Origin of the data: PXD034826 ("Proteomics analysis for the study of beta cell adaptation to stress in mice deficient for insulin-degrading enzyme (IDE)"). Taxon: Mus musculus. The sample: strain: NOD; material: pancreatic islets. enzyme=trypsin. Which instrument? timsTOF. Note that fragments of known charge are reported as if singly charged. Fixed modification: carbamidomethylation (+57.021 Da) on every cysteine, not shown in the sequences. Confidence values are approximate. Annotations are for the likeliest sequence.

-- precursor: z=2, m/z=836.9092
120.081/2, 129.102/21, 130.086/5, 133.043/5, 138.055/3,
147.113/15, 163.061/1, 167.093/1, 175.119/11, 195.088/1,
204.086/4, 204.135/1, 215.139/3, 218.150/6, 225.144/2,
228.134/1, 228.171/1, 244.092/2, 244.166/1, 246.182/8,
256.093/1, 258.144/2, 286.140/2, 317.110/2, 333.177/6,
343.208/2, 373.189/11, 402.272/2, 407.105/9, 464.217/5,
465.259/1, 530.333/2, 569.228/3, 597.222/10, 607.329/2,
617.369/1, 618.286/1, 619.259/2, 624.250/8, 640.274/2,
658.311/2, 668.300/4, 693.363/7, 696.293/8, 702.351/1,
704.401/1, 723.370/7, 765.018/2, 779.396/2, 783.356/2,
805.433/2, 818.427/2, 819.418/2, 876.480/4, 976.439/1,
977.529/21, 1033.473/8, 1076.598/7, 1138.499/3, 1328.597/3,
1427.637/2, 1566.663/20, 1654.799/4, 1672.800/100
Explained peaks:
m/z 147.113: y(1)
m/z 246.182: y(2)
m/z 402.272: y(4)
m/z 530.333: y(6)
m/z 617.369: y(7)
m/z 704.401: y(8)
m/z 805.433: y(9)
m/z 876.480: y(10)
m/z 977.529: y(11)
m/z 1076.598: y(12)
m/z 607.329: y(13)++
m/z 779.396: y(17)++
m/z 597.222: b(6)
m/z 696.293: b(7)
m/z 1328.597: b(15)
m/z 1427.637: b(16)
m/z 129.102: y(1)-H2O
m/z 130.086: y(1)-NH3
m/z 228.171: y(2)-H2O
m/z 256.093: b(3)-H2O
m/z 569.228: a(6)
m/z 668.300: a(7)
m/z 228.134: int(AGV)
Best hit: DGTEGHVTATSSGAGVVK
Assignment confidence: high, 99%
Elemental formula: C68H113N21O28
Theoretical neutral mass: 1671.8064 Da
Share of listed intensity explained: 33%
Bond coverage: 13 of 17
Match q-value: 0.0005
Source protein: Serine/threonine-protein kinase WNK1 (Wnk1, P83741)
Species: Mus musculus
Observed mass: 1671.804 Da
Residues whose order the peaks leave open: G2-G5, G13-A14